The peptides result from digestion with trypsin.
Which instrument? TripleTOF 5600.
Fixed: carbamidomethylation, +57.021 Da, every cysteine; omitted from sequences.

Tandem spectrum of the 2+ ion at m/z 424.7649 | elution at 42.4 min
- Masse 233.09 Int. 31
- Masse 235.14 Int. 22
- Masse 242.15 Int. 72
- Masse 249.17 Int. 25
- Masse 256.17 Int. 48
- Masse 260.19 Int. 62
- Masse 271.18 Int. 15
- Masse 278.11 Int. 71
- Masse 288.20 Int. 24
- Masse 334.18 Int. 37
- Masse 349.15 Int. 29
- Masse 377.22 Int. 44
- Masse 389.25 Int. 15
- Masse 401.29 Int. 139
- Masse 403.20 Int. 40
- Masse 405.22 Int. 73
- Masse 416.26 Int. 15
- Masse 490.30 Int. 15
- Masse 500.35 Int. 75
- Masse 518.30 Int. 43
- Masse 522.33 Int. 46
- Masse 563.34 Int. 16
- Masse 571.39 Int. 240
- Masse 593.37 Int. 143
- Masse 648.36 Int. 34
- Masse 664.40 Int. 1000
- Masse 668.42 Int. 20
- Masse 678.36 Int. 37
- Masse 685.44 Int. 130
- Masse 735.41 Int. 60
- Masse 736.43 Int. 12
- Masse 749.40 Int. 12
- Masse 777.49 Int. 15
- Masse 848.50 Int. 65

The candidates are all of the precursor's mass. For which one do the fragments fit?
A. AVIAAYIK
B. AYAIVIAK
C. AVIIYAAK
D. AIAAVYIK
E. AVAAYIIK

Candidate D, AIAAVYIK. For the b and y ions, the match counts are 3 for A, 3 for B, 2 for C, 7 for D and 4 for E.

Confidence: 98%
Identified fragments: 256.17 b(3), 260.19 y(2), 334.18 internal AVY, 389.25 y(7)²⁺, 416.26 precursor-NH3²⁺, 522.33 y(4), 593.37 y(5), 664.40 y(6), 777.49 y(7)